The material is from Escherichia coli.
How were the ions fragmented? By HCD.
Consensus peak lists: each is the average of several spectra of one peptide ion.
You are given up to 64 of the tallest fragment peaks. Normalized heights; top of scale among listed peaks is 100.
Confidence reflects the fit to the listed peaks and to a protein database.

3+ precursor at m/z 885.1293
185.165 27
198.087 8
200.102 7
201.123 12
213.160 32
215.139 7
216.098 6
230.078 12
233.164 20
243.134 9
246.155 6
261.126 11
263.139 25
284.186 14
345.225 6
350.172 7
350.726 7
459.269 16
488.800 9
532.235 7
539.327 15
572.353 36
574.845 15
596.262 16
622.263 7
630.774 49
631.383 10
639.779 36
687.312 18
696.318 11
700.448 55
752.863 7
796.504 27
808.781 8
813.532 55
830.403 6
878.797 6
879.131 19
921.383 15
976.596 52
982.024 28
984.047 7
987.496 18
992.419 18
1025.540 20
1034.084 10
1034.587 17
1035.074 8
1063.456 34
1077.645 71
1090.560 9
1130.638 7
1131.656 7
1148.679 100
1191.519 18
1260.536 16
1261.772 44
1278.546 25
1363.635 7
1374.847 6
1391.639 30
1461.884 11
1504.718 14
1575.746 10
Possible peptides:
- NDFSRWDAAQ[+0.9840]SLLATYIKLNVAR: confident, 99%
Modifications: deamidation on Q10 | Molecular formula: C119H185N33O36 | Monoisotopic mass: 2652.3660 Da | Backbone bonds with an ion: 16 of 22
Explained peaks: SL internal (201.123); b2 (230.078); y2 (246.155); y3 (345.225); y6 2+ (350.726); y4 (459.269); y8 2+ (488.800); b9 2+ (532.235); y9 2+ (539.327); y5 (572.353); y10 2+ (574.845); y11 2+ (631.383); y6 (700.448); y7-NH3 (796.504); y21 3+ (808.781); y7 (813.532); b15-H2O 2+ (830.403); p-H2O 3+ (879.131); b7 (921.383); y8 (976.596); b8 (992.419); b9 (1063.456); y9 (1077.645); y10-NH3 (1131.656); y10 (1148.679); y11 (1261.772); y12 (1374.847); y13 (1461.884)